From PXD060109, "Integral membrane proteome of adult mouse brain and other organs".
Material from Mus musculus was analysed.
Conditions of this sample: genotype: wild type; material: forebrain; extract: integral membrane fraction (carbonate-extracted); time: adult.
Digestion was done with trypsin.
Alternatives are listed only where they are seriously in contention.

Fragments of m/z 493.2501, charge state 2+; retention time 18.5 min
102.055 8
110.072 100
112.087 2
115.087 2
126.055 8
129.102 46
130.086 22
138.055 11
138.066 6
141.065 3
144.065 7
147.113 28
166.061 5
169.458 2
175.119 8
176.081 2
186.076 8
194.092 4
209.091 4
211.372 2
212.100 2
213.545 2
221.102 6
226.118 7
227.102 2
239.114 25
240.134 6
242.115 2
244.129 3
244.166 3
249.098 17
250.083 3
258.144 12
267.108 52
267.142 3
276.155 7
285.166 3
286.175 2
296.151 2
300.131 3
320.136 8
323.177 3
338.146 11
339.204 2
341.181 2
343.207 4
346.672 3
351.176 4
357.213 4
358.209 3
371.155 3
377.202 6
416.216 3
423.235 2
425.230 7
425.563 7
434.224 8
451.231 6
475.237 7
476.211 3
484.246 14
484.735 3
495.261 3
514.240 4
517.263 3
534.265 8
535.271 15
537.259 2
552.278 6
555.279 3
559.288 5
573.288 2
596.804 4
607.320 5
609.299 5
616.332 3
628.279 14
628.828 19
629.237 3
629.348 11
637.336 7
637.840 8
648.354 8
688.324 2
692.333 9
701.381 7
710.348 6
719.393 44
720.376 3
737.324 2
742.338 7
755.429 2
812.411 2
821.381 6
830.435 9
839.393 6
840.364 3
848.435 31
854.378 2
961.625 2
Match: HEALTGTEK (confidence 0.99)
Theoretical neutral mass: 984.4876 Da
Matched intensity: 65%
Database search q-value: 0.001
Protein: Myelin proteolipid protein (Plp1, P60202)
Residues: 37-45
Neutral mass: 984.486 Da
Specificity: one end was not made by the enzyme
Residues whose order the peaks leave open: none
Fragment assignments:
immonium E	102.055
immonium H	110.072
y(1)-H2O	129.102
y(1)-NH3	130.086
y(1)	147.113
b(4)++	226.118
a(2)	239.114
b(2)-H2O	249.098
y(2)-H2O	258.144
b(2)	267.108
y(2)	276.155
int(ALT)	286.175
b(6)-H2O++	296.151
b(3)-H2O	320.136
b(3)	338.146
b(7)-H2O++	346.672
y(3)	377.202
y(4)-H2O	416.216
a(4)	423.235
y(4)	434.224
b(4)	451.231
prec-H2O++	484.246
prec-NH3++	484.735
y(5)-H2O	517.263
b(5)-H2O	534.265
y(5)	535.271
b(5)	552.278
b(6)	609.299
y(6)	648.354
b(7)-H2O	692.333
y(7)-H2O	701.381
b(7)	710.348
y(7)	719.393
b(8)-H2O	821.381
b(8)	839.393
y(8)	848.435